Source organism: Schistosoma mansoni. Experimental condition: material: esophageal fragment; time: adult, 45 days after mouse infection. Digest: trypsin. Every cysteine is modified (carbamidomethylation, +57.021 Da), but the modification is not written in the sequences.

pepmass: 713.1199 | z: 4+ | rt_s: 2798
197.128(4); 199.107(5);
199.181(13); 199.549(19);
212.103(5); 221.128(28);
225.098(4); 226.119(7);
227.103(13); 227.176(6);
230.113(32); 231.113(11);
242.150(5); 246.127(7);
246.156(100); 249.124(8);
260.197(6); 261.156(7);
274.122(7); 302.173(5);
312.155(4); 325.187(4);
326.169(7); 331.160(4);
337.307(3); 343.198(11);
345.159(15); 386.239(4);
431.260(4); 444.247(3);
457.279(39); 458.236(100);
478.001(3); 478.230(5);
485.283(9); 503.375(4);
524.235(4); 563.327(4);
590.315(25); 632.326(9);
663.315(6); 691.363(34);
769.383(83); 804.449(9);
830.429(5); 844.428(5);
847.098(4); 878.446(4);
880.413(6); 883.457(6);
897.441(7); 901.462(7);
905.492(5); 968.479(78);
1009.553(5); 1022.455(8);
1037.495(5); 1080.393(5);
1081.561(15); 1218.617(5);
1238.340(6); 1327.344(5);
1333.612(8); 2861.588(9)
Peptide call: TSDSKLPTTTDGSKIPEVSTITGASDIK (confidence 90%)
Error: -1.7 ppm | Intensity explained: 11% | Bond coverage: 7 of 27 | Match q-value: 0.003 | Protein match: Dynactin subunit 1 (A0A3Q0KPL2) | Neutral mass: 2848.450 Da | Residues the ladder does not order: T1-L6, P7-T8, T9-S19, G23-D26, I27-K28
Peak assignments: {"260.197": "y2", "444.247": "y4-H2O", "590.315": "y6", "632.326": "b6", "691.363": "y7", "804.449": "y8", "830.429": "b8", "905.492": "y9"}
Probable second peptide in the scan: FTTQLIINKPTSGDNHIAQPVDPDAR (4+), giving y2 246.156, b2 249.124, y4 458.236, b4 478.230, y7 769.383, y8 897.441, y9 968.479, y10 1081.561, y11 1218.617